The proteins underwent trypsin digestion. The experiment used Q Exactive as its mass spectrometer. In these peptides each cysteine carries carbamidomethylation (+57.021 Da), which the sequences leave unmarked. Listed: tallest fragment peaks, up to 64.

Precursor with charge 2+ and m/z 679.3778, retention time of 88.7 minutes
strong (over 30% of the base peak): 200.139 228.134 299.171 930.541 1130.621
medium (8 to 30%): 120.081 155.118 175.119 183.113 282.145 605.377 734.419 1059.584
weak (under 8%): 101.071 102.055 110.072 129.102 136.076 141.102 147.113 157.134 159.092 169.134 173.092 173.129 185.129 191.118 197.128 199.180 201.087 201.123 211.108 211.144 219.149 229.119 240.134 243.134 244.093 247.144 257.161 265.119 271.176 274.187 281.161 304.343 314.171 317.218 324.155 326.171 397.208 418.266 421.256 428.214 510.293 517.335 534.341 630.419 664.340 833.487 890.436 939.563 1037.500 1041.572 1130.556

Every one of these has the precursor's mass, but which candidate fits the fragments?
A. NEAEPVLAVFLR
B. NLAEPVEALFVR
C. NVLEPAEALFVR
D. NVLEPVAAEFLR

Option B, NLAEPVEALFVR. b and y ions that find a matching peak: 4 for A, 13 for B, 6 for C and 1 for D.

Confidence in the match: 99%
Ion assignments: 175.119 is y(1); 274.187 is y(2); 421.256 is y(3); 534.341 is y(4); 605.377 is y(5); 734.419 is y(6); 833.487 is y(7); 930.541 is y(8); 1059.584 is y(9); 1130.621 is y(10); 228.134 is b(2); 299.171 is b(3); 428.214 is b(4); 257.161 is y(2)-NH3; 1041.572 is y(9)-H2O; 211.108 is b(2)-NH3; 281.161 is b(3)-H2O; 282.145 is b(3)-NH3; 200.139 is a(2); 271.176 is a(3); 157.134 is internal-LA-CO; 169.134 is internal-PV-CO; 173.092 is internal-AE-CO; 185.129 is internal-LA; 197.128 is internal-PV; 201.087 is internal-AE; 201.123 is internal-VE-CO; 219.149 is internal-FV-CO; 229.119 is internal-VE; 247.144 is internal-FV; 314.171 is internal-LAE; 326.171 is internal-EPV; 397.208 is internal-AEPV; 510.293 is internal-PVEAL; 102.055 is imm. E; 120.081 is imm. F